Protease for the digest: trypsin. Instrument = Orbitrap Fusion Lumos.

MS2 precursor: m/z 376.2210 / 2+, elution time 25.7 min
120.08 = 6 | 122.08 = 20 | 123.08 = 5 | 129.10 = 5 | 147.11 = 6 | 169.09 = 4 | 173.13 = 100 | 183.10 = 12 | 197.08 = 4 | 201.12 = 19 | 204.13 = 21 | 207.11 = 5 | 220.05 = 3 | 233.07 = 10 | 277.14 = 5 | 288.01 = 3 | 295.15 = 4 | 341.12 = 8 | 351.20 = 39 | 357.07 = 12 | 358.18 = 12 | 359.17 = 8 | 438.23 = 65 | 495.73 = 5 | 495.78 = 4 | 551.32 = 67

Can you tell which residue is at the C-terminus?
Lysine, symbol K.

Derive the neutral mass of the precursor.
That works out to 750.427 Da: (m/z − 1.00728) × 2.

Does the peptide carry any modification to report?
No reportable modification.

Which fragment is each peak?
147.11 -> y1+ +K | 204.13 -> y2+ +G | 351.20 -> y3+ +F | 438.23 -> y4+ +S | 551.32 -> y5+ +I | 201.12 -> b2+ +SL | 129.10 -> y1-H2O+ | 173.13 -> a2+ | 120.08 -> imm(F)

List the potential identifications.
SLISFGK
Estimated probability: 99%

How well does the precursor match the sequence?
The m/z calculates to 376.2211, so the error is -0.2 ppm.

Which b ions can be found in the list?
b2.

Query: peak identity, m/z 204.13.
At m/z 204.13: y2+, corresponding to the last 2 residues (GK), charge 1+.

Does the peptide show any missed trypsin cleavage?
It has none.